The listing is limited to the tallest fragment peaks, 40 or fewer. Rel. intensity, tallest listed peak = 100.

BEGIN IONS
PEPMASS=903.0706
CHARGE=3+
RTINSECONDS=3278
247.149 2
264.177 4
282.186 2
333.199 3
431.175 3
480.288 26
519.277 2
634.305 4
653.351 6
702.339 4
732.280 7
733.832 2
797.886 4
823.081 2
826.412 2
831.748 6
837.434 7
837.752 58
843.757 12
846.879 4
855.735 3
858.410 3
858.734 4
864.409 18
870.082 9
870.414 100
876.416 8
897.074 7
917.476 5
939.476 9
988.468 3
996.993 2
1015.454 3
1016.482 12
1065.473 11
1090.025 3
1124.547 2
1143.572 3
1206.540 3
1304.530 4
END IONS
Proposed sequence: TR(+6.02)S(+79.97)WDSSSPVDR(+6.02)PEPEAAS(+79.97)PTTR(+6.02)
P(correct): 90%
Next best: none found
Mods: a heavy SILAC label on R2, phosphorylation on S3, a heavy SILAC label on R12, phosphorylation on S19 and a heavy SILAC label on R23; Chemical formula: C87[13C]18H167N33O46P2; Theoretical neutral mass: 2706.1822 Da; Matched intensity: 61%; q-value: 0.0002; From protein: Zinc finger C3HC-type protein 1 (ZC3HC1, Q86WB0); Position in protein: 352-374
Peaks accounted for:
  282.186 y2 +TR(+6.02)
  480.288 y4 +PT
  1015.454 y9
  702.339 y12^2 +R(+6.02)PE
  988.468 y18^2
  264.177 b2 +TR(+6.02)
  431.175 b3 +S(+79.97)
  732.280 b5 +WD
  1304.530 b11
  733.832 b12^2 +R(+6.02)
  846.879 b14^2 +PE
  917.476 y9-H3PO4
  1143.572 y11-H3PO4
  653.351 y12-H3PO4^2
  939.476 y18-H3PO4^2
  996.993 y19-H3PO4^2
  1090.025 y20-H3PO4^2
  247.149 b2-NH3
  333.199 b3-H3PO4
  519.277 b4-H3PO4
  634.305 b5-H3PO4
  1206.540 b11-H3PO4
  797.886 b14-H3PO4^2
  1065.473 b19-H3PO4^2
  870.414 prec-H3PO4^3
  897.074 prec-H2O^3

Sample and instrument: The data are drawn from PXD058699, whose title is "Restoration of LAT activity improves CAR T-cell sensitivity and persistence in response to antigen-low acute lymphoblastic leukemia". The sample was sourced from Homo sapiens. The sample: strain: Jurkat (CD22BBz CAR clone) co-incubated with NALM6; material: cells; time: 15 min co-incubation; extract: phosphopeptides (TiO2 and Fe-NTA enrichment); fraction: high pH fraction 11. Digestion was done with trypsin. Fragmentation by HCD; spectra measured on Q Exactive HF-X.